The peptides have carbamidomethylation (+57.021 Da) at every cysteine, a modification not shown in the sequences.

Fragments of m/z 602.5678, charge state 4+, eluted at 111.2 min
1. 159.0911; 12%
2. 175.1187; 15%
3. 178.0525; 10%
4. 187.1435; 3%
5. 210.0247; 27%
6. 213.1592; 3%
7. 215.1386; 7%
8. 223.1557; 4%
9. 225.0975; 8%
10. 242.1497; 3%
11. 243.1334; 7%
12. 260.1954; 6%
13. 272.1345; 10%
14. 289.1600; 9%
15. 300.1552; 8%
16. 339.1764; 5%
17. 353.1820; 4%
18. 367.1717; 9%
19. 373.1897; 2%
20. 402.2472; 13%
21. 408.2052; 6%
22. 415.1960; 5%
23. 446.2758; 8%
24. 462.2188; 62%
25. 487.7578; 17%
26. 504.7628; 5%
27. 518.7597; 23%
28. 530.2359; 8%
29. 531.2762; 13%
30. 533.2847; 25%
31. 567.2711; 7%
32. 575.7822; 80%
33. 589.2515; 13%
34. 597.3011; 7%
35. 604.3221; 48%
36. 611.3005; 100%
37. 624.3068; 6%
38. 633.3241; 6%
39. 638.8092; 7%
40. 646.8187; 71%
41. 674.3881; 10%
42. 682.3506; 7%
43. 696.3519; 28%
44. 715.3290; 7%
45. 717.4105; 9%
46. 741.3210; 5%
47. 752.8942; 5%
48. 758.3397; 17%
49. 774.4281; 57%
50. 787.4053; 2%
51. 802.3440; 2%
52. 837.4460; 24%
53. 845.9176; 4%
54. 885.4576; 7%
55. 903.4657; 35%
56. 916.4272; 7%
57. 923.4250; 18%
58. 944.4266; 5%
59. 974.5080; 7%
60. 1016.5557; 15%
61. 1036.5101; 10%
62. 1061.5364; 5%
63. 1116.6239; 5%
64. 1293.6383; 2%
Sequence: HIRDGGATDINAAVLEGIAMLNR (prob. 99%)
Modified residues: none
Elemental formula: C101H171N33O33S
Monoisotopic mass: 2406.2438 Da
Precursor error: -0.7 ppm
Share of listed intensity explained: 70%
Protein: Inter-alpha-trypsin inhibitor heavy chain H3 isoform X1 (LOC106583443, A0A1S3P657)
Peak assignments:
1. 159.0911; 12% [none]
2. 175.1187; 15% [y1]
3. 178.0525; 10% [none]
4. 187.1435; 3% [none]
5. 210.0247; 27% [none]
6. 213.1592; 3% [int. VL]
7. 215.1386; 7% [int. LE-CO]
8. 223.1557; 4% [a2]
9. 225.0975; 8% [none]
10. 242.1497; 3% [int. AAV]
11. 243.1334; 7% [int. LE]
12. 260.1954; 6% [none]
13. 272.1345; 10% [y2-NH3]
14. 289.1600; 9% [y2]
15. 300.1552; 8% [int. LEG]
16. 339.1764; 5% [none]
17. 353.1820; 4% [none]
18. 367.1717; 9% [none]
19. 373.1897; 2% [int. GIAM]
20. 402.2472; 13% [y3]
21. 408.2052; 6% [none]
22. 415.1960; 5% [none]
23. 446.2758; 8% [none]
24. 462.2188; 62% [b9(2+)]
25. 487.7578; 17% [none]
26. 504.7628; 5% [none]
27. 518.7597; 23% [b10(2+)]
28. 530.2359; 8% [none]
29. 531.2762; 13% [none]
30. 533.2847; 25% [y4]
31. 567.2711; 7% [b11-NH3(2+)]
32. 575.7822; 80% [b11(2+)]
33. 589.2515; 13% [none]
34. 597.3011; 7% [none]
35. 604.3221; 48% [y5]
36. 611.3005; 100% [b12(2+)]
37. 624.3068; 6% [none]
38. 633.3241; 6% [none]
39. 638.8092; 7% [none]
40. 646.8187; 71% [b13(2+)]
41. 674.3881; 10% [none]
42. 682.3506; 7% [none]
43. 696.3519; 28% [b14(2+)]
44. 715.3290; 7% [none]
45. 717.4105; 9% [y6]
46. 741.3210; 5% [none]
47. 752.8942; 5% [b15(2+)]
48. 758.3397; 17% [none]
49. 774.4281; 57% [y7]
50. 787.4053; 2% [none]
51. 802.3440; 2% [none]
52. 837.4460; 24% [none]
53. 845.9176; 4% [b17(2+)]
54. 885.4576; 7% [y8-H2O]
55. 903.4657; 35% [y8]
56. 916.4272; 7% [none]
57. 923.4250; 18% [b9]
58. 944.4266; 5% [none]
59. 974.5080; 7% [none]
60. 1016.5557; 15% [y9]
61. 1036.5101; 10% [b10]
62. 1061.5364; 5% [none]
63. 1116.6239; 5% [none]
64. 1293.6383; 2% [none]

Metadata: The sample analysed here came from Salmo salar. Recorded for this sample: material: blood plasma. The digest was prepared with trypsin. Mass spectrometer used: Q Exactive.